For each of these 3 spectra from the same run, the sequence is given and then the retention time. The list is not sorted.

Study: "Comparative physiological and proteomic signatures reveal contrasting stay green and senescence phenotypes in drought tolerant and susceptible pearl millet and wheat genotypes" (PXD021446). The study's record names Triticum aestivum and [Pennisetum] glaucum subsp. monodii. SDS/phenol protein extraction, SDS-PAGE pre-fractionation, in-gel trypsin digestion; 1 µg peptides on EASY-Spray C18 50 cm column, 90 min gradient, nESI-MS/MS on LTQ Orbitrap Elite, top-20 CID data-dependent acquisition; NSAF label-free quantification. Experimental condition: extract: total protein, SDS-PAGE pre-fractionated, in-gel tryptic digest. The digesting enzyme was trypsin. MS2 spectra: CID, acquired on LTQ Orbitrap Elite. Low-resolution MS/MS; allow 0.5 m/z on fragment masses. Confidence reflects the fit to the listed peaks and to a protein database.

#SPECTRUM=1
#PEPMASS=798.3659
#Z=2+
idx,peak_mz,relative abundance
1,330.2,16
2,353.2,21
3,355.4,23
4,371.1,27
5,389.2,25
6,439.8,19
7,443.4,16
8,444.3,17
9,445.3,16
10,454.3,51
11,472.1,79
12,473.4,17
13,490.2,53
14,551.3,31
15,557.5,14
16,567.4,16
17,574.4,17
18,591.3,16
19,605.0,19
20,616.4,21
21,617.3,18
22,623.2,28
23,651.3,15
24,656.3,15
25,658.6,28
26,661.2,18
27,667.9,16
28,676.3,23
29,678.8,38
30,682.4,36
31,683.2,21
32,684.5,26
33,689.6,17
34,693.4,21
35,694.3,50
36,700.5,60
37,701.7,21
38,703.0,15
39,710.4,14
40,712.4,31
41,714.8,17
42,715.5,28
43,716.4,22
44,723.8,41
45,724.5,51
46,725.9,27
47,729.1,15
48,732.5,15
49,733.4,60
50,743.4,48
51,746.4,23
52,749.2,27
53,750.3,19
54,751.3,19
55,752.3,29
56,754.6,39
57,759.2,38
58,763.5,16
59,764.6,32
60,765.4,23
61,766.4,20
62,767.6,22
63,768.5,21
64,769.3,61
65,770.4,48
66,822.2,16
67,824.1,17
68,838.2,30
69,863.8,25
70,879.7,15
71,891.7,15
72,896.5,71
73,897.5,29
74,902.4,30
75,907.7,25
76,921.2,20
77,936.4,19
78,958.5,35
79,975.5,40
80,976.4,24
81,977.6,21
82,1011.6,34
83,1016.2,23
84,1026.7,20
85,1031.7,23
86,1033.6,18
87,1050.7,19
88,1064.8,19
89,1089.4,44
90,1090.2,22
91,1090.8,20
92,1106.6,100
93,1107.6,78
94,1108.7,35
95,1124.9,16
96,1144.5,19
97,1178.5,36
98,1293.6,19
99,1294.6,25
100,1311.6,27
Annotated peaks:
- 694.3: y_5
- 896.5: y_7
- 1106.6: y_9
- 389.2: b_3
- 490.2: b_4
- 700.5: b_6
- 902.4: b_8
- 1178.5: b_10
- 1293.6: b_11
- 371.1: b_3-H2O
- 682.4: b_6-H2O
- 701.7: b_6 isotope
- 897.5: y_7 isotope
- 1107.6: y_9 isotope
Sequences that fit:
1. EQMTPLSDFEDK[Carbamyl]L - 85%
tR = 106.0 min

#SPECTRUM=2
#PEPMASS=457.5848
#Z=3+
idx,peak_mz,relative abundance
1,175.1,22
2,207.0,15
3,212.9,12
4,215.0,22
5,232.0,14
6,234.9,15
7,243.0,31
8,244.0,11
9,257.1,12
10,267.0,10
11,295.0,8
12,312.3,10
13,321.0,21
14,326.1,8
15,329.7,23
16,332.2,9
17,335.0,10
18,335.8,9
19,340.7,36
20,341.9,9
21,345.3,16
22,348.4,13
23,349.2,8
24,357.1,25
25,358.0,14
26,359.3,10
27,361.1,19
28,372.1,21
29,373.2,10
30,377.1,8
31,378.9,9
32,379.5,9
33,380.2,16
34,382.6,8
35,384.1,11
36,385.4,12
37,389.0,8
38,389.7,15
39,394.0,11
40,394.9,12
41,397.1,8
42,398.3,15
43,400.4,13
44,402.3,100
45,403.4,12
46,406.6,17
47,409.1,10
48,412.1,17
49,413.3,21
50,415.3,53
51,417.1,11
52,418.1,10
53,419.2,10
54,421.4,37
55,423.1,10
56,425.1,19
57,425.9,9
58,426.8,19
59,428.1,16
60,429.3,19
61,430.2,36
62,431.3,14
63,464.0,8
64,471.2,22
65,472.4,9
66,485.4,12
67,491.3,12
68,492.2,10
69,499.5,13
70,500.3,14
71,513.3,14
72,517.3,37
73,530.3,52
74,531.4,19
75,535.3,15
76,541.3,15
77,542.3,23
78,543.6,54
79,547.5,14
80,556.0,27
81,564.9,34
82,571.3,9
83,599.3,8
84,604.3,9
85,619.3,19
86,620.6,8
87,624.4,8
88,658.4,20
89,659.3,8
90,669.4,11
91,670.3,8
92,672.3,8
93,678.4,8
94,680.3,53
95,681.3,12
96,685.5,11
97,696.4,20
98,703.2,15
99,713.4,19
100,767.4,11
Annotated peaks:
- 175.1: y_1
- 345.3: y_3
- 402.3: y_4
- 530.3: y_5
- 658.4: y_6
- 329.7: y_6^2
- 415.3: y_7^2
- 500.3: y_9^2
- 564.9: y_10^2
- 243.0: b_2
- 372.1: b_3
- 471.2: b_4
- 542.3: b_5
- 713.4: b_6
- 421.4: b_7^2
- 485.4: b_8^2
- 403.4: y_4 isotope
- 472.4: b_4 isotope
- 531.4: y_5 isotope
- 659.3: y_6 isotope
Sequences that fit:
1. LEEVAK[Carbamyl]QQGLGR - 90%
tR = 60.6 min

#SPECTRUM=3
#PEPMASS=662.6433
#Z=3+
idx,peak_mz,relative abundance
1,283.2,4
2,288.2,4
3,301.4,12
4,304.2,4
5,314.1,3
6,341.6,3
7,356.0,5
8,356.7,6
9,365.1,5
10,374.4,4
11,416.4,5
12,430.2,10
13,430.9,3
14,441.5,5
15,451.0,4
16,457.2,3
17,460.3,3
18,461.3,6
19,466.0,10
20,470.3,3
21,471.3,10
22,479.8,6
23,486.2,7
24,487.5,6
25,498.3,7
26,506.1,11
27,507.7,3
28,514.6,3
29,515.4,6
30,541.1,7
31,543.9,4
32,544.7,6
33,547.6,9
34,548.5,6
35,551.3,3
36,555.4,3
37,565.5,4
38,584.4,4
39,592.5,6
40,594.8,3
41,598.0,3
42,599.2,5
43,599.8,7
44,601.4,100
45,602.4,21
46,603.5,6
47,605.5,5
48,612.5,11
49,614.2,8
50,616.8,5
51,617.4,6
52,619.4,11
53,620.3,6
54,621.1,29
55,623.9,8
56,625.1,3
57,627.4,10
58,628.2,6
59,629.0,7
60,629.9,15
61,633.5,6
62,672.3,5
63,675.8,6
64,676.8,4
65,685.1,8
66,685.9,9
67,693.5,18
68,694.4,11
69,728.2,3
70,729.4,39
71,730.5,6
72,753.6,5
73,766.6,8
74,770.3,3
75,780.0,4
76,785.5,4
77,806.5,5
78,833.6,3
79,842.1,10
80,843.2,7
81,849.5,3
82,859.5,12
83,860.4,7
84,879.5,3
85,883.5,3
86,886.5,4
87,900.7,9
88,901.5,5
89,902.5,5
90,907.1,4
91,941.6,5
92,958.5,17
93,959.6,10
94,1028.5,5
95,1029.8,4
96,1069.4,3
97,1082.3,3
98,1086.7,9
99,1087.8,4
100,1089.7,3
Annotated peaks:
- 304.2: y_2
- 601.4: y_5
- 301.4: y_5^2
- 729.4: y_6
- 900.7: y_7
- 685.9: y_11^2
- 859.5: b_8
- 430.2: b_8^2
- 1086.7: b_10
- 693.5: b_12^2
- 842.1: b_15^2
- 506.1: y_8-H2O^2
- 612.5: y_10-H2O^2
- 602.4: y_5 isotope
- 730.5: y_6 isotope
- 860.4: b_8 isotope
- 901.5: y_7 isotope
- 1087.8: b_10 isotope
Sequences that fit:
1. AGDKEDENVQK[Carbamyl]QPAEER - 90%
tR = 47.3 min